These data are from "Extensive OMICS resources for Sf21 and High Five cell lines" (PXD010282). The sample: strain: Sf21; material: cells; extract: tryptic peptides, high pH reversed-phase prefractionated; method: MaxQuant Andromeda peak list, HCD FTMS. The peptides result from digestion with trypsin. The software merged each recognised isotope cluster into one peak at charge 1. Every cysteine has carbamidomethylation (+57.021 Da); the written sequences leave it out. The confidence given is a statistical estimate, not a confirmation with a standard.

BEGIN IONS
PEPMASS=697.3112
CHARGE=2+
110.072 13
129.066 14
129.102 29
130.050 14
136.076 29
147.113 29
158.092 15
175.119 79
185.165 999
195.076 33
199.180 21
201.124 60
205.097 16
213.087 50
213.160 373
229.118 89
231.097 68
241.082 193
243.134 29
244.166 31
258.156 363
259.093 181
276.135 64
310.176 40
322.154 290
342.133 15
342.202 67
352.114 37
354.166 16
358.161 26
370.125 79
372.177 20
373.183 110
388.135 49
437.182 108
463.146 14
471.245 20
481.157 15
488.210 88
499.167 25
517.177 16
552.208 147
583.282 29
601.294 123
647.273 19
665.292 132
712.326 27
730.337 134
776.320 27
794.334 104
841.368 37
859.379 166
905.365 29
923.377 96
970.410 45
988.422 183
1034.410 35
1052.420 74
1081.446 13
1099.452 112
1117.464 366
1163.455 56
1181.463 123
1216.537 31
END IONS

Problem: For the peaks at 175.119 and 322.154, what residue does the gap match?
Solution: Difference 147.035, in line with methionine (M) with oxidation (residue mass 147.035).

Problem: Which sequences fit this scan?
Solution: LVEEEELDDM(+15.99)R (0.99)

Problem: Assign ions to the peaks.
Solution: y1-NH3 at 158.092 | y1 at 175.119 | a2 at 185.165 | internal VE-CO at 201.124 | b2 at 213.160 | internal VE at 229.118 | internal EE-CO at 231.097 | internal EE-H2O at 241.082 | internal EL at 243.134 | y2-CH4SO at 258.156 | internal EE at 259.093 | y2 at 322.154 | b3 at 342.202 | internal EEL-H2O at 354.166 | internal VEE at 358.161 | internal EEE-H2O at 370.125 | internal EEL at 372.177 | y3-CH4SO at 373.183 | internal EEE at 388.135 | y3 at 437.182 | b4 at 471.245 | y4-CH4SO at 488.210 | internal EEEE at 517.177 | y4 at 552.208 | y5-CH4SO at 601.294 | y5 at 665.292 | y6-CH4SO at 730.337 | y6-H2O at 776.320 | y6 at 794.334 | y7-CH4SO at 859.379 | y7-H2O at 905.365 | y7 at 923.377 | y8-CH4SO at 988.422 | y8-H2O at 1034.410 | y8 at 1052.420 | y9-CH4SO at 1117.464 | y9-H2O at 1163.455 | y9 at 1181.463 | y10-CH4SO at 1216.537

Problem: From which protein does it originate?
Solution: DNA helicase (LOC118267387, A0A9R0D1R2, Spodoptera frugiperda), residues 1637 to 1647; it is shared, with other genes numbering 1.

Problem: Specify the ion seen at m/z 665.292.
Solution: m/z 665.292 corresponds to y5, i.e. the last 5 residues (LDDMR), charge 1+.